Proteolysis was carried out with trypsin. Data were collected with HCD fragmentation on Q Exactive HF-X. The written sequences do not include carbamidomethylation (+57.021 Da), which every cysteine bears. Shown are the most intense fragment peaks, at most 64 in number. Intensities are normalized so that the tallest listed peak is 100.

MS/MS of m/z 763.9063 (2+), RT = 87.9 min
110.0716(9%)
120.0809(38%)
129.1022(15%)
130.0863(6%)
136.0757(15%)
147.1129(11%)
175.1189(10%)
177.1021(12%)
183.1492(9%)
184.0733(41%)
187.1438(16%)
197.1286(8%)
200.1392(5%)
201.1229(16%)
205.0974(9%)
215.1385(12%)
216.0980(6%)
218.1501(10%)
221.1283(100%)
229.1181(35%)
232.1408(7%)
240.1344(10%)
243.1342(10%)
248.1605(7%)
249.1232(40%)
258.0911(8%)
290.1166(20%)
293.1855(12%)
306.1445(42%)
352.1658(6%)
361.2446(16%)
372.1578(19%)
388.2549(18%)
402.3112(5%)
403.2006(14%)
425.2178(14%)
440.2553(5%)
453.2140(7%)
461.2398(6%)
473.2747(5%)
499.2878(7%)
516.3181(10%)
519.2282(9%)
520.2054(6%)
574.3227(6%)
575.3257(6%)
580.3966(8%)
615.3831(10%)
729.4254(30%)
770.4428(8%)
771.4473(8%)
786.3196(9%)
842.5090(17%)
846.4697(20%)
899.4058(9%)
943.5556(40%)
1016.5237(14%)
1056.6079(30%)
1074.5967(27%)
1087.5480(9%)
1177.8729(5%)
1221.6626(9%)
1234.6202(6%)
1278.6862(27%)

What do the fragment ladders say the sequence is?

Since the precursor at m/z 763.9063 has charge 2+, its neutral mass is 1525.798 Da.

The y series goes from the C-terminus, and its starting value is water plus a proton (19.018):
y1 147.1129: +128.0951 = K
y2 218.1501: +71.0372 = A
y4 388.2549: +170.1048 = maybe A + V, or G + L/I; order not shown
y5 516.3181: +128.0632 = Q
y6 615.3831: +99.0650 = V
y7 729.4254: +114.0423 = N
y8 842.5090: +113.0836 = L/I
y9 943.5556: +101.0466 = T
y10 1074.5967: +131.0411 = M
y11 1221.6626: +147.0659 = F
y12 1278.6862: +57.0236 = G
Spacing between the final y ion and MH+: 248.12 = maybe F + T; order not shown

Here is the b series, read from the N-terminus and starting from a proton (1.007):
b2 249.1232: +248.1159 = maybe F + T; order not shown
b3 306.1445: +57.0213 = G
b4 453.2140: +147.0695 = F

Partial sequence: [248.1159 Da]GFMTLNVQ[170.1048 Da]AK. Each L may be isoleucine.

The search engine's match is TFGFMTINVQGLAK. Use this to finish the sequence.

248.1159 = TF (calculated 248.116)
170.1048 = GL (calculated 170.106)
Whole peptide: calculated 1525.796 Da, measured 1525.798.

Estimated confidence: secure, 99%
Assigned peaks: 120.0809 immonium F; 129.1022 y1-H2O; 130.0863 y1-NH3; 147.1129 y1; 177.1021 internal FG-CO; 187.1438 internal TI-CO; 197.1286 internal TI-H2O; 200.1392 y2-H2O; 201.1229 y2-NH3; 205.0974 internal FG; 215.1385 internal TI; 218.1501 y2; 221.1283 a2; 249.1232 b2; 306.1445 b3; 352.1658 internal FGF; 388.2549 y4; 425.2178 a4; 453.2140 b4; 499.2878 y5-NH3; 516.3181 y5; 615.3831 y6; 729.4254 y7; 842.5090 y8; 943.5556 y9; 1074.5967 y10; 1221.6626 y11; 1278.6862 y12